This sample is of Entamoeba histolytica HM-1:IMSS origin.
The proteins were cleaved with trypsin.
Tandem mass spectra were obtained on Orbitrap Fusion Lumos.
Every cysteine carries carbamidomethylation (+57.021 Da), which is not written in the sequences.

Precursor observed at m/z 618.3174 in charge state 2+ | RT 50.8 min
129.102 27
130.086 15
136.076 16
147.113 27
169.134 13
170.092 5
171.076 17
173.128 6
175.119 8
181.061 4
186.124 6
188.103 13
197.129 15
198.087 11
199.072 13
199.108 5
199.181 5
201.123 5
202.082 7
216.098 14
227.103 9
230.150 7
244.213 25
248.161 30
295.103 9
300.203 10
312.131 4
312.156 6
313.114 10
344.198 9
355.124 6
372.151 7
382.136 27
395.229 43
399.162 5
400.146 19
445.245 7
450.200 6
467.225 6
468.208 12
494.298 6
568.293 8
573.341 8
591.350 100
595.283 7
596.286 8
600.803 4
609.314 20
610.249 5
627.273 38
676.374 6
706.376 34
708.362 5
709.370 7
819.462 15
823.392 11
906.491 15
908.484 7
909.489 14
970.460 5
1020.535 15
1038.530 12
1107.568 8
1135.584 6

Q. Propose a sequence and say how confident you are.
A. QSNSLDPVFTK
Posterior probability: 99%
Lower-ranked matches: none close

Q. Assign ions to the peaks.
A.
- 129.102: y1-H2O
- 130.086: y1-NH3
- 147.113: y1
- 169.134: PV-CO internal
- 173.128: SL-CO internal
- 188.103: a2
- 197.129: PV internal
- 198.087: b2-H2O
- 199.072: b2-NH3
- 201.123: SL internal
- 202.082: SN internal
- 216.098: b2
- 230.150: y2-H2O
- 248.161: y2
- 312.131: b3-H2O
- 312.156: DPV internal
- 313.114: b3-NH3
- 344.198: PVF internal
- 395.229: y3
- 399.162: b4-H2O
- 400.146: b4-NH3
- 445.245: PVFT internal
- 494.298: y4
- 573.341: y5-H2O
- 591.350: y5
- 609.314: precursor-H2O²⁺
- 627.273: b6-H2O
- 706.376: y6
- 819.462: y7
- 823.392: b8-H2O
- 906.491: y8
- 970.460: b9-H2O
- 1020.535: y9
- 1107.568: y10